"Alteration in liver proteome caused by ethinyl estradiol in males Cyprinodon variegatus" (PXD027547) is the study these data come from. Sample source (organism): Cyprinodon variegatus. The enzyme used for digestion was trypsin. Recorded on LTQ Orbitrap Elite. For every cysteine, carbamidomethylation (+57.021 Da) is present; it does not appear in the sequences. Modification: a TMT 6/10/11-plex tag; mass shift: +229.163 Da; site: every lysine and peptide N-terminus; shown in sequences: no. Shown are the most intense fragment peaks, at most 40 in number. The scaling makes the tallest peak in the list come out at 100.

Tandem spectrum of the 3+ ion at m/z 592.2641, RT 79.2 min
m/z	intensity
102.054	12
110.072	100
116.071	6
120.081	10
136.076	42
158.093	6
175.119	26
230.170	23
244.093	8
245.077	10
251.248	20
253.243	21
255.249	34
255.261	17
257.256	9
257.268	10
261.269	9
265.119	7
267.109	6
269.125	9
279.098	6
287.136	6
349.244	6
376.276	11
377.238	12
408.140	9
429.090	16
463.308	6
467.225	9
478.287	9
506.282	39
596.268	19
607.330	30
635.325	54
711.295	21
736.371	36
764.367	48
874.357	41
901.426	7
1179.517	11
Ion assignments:
y1	175.119
y3	467.225
y4	596.268
y5	711.295
y6	874.357
b1	377.238
b2	506.282
b3	635.325
b4	764.367
b5	901.426
b7	1179.517
y1-NH3	158.093
y2-NH3	287.136
a1	349.244
a2	478.287
a3	607.330
a4	736.371
DE internal	245.077
EH internal	267.109
YD internal	279.098
YDE internal	408.140
imm E	102.054
imm H	110.072
imm F	120.081
imm Y	136.076
cleaved tag	230.170
Top candidate: FEEEHYDEYER
ID confidence: 0.99
Modifications: only the fixed ones
Monoisotopic mass: 1773.7685 Da
Mass error: +1.1 ppm
Protein: Nuclear protein 1b (A0A3Q2D0X7)
Stretches of unproven order: Y9-E10